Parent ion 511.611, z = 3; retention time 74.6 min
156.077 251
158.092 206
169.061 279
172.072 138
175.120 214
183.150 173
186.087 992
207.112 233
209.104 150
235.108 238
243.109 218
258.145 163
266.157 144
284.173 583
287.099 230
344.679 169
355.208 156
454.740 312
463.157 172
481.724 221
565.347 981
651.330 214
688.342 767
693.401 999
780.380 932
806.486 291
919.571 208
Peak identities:
a2: 158.092
b2-NH3: 169.061
internal-NG: 172.072
b2: 186.087
internal-AH: 209.104
b3: 243.109
y2: 284.173
y3: 355.208
y5: 565.347
y7: 693.401
y8: 806.486
y9: 919.571
Ranking:
1. ANGENGALLGAPIAHK - almost certain
Mods: none; Formula: C66H109N21O21; Calculated monoisotopic mass: 1531.8107 Da; Backbone bonds with an ion: 8 of 15; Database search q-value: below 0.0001; Species: Pseudomonas aeruginosa; Measured neutral mass: 1531.811 Da; Residues the ladder does not order: A1-N2, E4-A7, G10-A11, P12-I13, H15-K16

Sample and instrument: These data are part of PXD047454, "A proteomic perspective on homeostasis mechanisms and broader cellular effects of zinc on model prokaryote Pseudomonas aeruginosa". This one is from Pseudomonas aeruginosa PAO1. Recorded for this sample: material: cells; medium: M9 minimal medium; time: 16 h (mid-log phase). Proteolytic enzyme: trypsin. These spectra were measured on Q Exactive.